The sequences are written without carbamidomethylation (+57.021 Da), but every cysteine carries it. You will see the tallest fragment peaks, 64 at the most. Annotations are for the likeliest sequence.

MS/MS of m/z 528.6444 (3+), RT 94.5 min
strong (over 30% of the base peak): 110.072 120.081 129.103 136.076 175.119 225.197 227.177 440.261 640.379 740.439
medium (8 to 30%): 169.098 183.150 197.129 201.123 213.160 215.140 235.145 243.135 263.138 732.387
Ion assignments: 136.076 (imm Y), 169.098 (internal PA), 175.119 (y1), 201.123 (internal LS), 213.160 (internal LV), 215.140 (internal EL-CO), 227.177 (internal LI), 235.145 (a2), 243.135 (internal EL), 263.138 (b2), 440.261 (y4), 640.379 (y6), 732.387 (b7)
Proposed peptides:
1. YVGGELILVLSPPAR	very likely
PTMs: none | Chemical formula: C74H122N18O20 | Precursor error: +1.9 ppm | Share of listed intensity explained: 62% | Protein match: Uncharacterized protein (MXAN_6757, Q1CXJ9) | Position in protein: 137-151 | Organism: Myxococcus xanthus | Neutral mass: 1582.911 Da

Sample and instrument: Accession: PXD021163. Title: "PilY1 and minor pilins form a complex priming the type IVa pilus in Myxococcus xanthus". Source species: Myxococcus xanthus DK 1622. Conditions of this sample: strain: DK1622 derivative. The enzyme used for digestion was trypsin. Acquired on Q Exactive.